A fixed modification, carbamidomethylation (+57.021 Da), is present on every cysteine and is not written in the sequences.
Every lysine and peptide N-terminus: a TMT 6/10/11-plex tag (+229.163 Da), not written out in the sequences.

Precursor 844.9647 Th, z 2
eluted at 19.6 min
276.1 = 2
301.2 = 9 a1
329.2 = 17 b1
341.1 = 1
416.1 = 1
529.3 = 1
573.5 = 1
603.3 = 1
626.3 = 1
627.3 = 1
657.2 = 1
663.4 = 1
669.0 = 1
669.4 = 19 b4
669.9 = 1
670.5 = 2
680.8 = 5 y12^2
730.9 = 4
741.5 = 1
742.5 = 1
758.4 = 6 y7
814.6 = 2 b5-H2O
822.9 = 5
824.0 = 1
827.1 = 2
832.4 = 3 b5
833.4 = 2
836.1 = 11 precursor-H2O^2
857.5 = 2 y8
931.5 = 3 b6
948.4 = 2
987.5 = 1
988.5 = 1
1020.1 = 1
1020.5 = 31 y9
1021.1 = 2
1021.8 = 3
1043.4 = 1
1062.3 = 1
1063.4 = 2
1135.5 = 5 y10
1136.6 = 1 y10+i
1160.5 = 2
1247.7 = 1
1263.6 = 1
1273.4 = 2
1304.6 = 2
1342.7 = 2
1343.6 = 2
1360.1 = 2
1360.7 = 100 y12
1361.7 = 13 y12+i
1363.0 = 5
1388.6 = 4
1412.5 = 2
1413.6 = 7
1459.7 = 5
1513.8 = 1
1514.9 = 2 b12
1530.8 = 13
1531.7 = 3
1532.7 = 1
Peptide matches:
* VPQDYVTQSGPLR, almost certain
PTMs: only the fixed ones | Chemical formula: C72[13C]4H122N19[15N]O23 | Monoisotopic mass: 1687.9096 Da | Error: +3.1 ppm | Share of listed intensity explained: 69% | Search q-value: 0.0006 | From protein: Uncharacterized protein YiaF (yiaF, P0ADK2) | Protein positions: 100-112 | Measured neutral mass: 1687.915 Da

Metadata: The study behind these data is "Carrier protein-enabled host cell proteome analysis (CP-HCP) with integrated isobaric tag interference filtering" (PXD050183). Organism: Escherichia coli. Sample conditions: strain: DH5-alpha; material: cell lysate digest; medium: LB broth. Protease for the digest: trypsin. Data were collected with CID fragmentation on Orbitrap Fusion. Fragments were measured at unit resolution, so match them within 0.5 m/z.